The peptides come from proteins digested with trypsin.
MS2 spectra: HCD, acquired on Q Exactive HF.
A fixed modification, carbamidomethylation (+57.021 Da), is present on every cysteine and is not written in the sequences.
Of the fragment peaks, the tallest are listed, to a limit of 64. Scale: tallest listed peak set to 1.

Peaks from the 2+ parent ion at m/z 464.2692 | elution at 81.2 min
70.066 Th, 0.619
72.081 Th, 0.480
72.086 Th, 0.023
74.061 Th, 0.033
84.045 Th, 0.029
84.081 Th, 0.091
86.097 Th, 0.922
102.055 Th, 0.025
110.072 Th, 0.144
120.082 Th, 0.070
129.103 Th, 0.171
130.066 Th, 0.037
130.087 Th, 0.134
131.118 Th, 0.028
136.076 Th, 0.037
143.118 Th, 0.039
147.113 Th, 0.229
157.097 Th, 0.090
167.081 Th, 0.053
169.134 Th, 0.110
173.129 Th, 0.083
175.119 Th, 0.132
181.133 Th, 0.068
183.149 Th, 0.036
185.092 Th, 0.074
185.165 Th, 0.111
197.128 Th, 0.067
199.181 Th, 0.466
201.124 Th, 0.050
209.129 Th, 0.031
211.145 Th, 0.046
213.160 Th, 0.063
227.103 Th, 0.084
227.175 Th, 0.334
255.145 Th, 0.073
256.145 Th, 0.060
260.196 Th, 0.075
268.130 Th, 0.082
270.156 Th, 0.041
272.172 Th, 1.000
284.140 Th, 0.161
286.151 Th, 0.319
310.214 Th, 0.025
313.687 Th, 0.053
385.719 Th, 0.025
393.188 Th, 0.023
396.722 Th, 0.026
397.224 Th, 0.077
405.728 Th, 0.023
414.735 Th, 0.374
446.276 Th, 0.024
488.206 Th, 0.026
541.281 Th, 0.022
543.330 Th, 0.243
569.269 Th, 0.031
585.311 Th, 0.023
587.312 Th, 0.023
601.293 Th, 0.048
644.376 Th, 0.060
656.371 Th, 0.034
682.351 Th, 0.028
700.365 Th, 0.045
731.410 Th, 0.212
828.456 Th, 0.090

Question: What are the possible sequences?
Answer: {"VPSTPWIK": 0.99}

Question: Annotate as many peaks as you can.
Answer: 70.066: imm P, 72.081: imm V, 74.061: imm T, 84.081: imm K-NH3, 86.097: imm L/I, 129.103: y1-H2O, 130.087: y1-NH3, 147.113: y1, 157.097: int. PS-CO, 167.081: int. PS-H2O, 169.134: a2, 185.092: int. PS, 197.128: b2, 256.145: int. PW-CO, 260.196: y2, 272.172: y4^2, 284.140: int. PW, 313.687: y5-H2O^2, 397.224: int. PWI, 405.728: y7-H2O^2, 414.735: y7^2, 446.276: y3, 543.330: y4, 569.269: int. PSTPW, 644.376: y5, 731.410: y6, 828.456: y7

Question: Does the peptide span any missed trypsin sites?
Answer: The peptide contains none.

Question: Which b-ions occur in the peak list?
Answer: b2.

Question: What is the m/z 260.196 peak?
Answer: The peak at m/z 260.196 is the ion y2, which here means the last 2 residues (IK), charge 1+.